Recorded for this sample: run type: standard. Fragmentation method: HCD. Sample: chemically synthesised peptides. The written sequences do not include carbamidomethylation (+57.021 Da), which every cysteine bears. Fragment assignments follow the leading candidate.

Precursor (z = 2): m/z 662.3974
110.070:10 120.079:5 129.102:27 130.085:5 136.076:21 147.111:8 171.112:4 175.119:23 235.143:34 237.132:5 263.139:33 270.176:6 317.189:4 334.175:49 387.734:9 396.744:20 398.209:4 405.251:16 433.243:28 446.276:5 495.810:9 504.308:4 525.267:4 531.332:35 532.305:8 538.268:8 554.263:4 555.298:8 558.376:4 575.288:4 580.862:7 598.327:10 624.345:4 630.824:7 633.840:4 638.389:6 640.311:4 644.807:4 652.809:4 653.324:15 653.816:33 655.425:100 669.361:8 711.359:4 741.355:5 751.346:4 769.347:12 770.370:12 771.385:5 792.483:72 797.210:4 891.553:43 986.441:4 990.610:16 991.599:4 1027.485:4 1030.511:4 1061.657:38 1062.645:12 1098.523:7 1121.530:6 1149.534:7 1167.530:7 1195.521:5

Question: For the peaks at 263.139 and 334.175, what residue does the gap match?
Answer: Observed difference: 71.036. Matching residue: alanine (A). Residue mass: 71.037.

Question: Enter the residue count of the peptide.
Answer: It contains 12 residues.

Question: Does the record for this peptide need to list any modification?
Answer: No.

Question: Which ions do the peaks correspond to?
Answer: 110.070 immonium H, 136.076 immonium Y, 171.112 internal VA, 175.119 y1, 235.143 a2, 237.132 internal VH, 263.139 b2, 317.189 y3, 334.175 b3, 396.744 y7++, 405.251 a4, 433.243 b4, 446.276 y8++, 495.810 y9++, 504.308 b9++, 531.332 y10++, 532.305 b5, 558.376 y5, 580.862 y11++, 638.389 y6-NH3, 655.425 y6, 669.361 b6, 792.483 y7, 891.553 y8, 990.610 y9, 1061.657 y10

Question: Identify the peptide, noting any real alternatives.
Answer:
#1 YVAVVHPIKAAR (0.99)

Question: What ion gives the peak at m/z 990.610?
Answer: m/z 990.610 = y9; the last 9 residues (VVHPIKAAR), charge 1+.

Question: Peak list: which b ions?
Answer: b2, b3, b4, b5, b6 and b9.